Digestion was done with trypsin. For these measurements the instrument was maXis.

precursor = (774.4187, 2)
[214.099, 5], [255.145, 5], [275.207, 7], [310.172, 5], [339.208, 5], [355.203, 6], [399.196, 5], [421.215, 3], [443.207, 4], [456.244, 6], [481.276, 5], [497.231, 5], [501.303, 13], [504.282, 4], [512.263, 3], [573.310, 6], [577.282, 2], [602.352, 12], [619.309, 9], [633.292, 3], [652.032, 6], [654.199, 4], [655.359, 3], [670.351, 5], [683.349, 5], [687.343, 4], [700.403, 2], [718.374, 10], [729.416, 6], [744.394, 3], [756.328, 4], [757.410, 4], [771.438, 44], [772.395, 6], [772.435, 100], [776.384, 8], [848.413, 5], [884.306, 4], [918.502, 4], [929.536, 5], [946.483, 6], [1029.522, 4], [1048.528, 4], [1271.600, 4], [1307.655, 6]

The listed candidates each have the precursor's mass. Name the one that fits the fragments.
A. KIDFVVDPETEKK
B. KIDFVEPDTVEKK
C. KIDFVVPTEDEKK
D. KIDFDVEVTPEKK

Select D (KIDFDVEVTPEKK). How many b and y ions does each candidate match? 2 for A, 2 for B, 2 for C and 8 for D.

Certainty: 99%
Ions assigned: y2 +KK 275.207, y4 +PE 501.303, y5 +T 602.352, y8 +VEV 929.536, b4 504.282, b5 +D 619.309, b6 +V 718.374, b8 +EV 946.483, b9-H2O 1029.522, int TPEK 456.244